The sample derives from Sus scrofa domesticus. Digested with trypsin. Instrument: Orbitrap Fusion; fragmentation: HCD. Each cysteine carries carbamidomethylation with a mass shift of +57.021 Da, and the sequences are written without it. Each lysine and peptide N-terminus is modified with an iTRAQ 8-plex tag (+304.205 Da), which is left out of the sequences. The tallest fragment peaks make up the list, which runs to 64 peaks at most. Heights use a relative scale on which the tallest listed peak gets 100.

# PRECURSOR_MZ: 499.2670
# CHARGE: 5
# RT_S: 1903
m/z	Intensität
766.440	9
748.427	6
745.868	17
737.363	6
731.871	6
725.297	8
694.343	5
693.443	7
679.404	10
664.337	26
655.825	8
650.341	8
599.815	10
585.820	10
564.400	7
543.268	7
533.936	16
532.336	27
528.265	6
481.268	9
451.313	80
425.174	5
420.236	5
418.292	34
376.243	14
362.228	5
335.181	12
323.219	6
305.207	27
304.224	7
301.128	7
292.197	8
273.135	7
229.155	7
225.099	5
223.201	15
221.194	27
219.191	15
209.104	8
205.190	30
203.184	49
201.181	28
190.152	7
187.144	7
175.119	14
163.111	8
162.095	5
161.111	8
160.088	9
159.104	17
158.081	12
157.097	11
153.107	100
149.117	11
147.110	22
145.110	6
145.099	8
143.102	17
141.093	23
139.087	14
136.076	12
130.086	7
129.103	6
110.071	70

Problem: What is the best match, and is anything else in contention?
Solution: LNFSHGTHEYHAETIK
Match probability: 0.99
Lower-ranked matches: none found

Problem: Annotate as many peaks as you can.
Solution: 110.071 immonium H, 136.076 immonium Y, 418.292 b1, 425.174 int. GTHE, 451.313 y1, 532.336 b2, 543.268 b11^3, 564.400 y2, 599.815 b8^2, 655.825 b9-NH3^2, 664.337 b9^2, 679.404 b3, 737.363 b10-NH3^2, 745.868 b10^2, 748.427 b4-H2O, 766.440 b4

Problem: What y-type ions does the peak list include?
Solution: y1 and y2.

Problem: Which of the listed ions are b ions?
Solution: b1, b2, b3, b4, b8, b9, b10 and b11.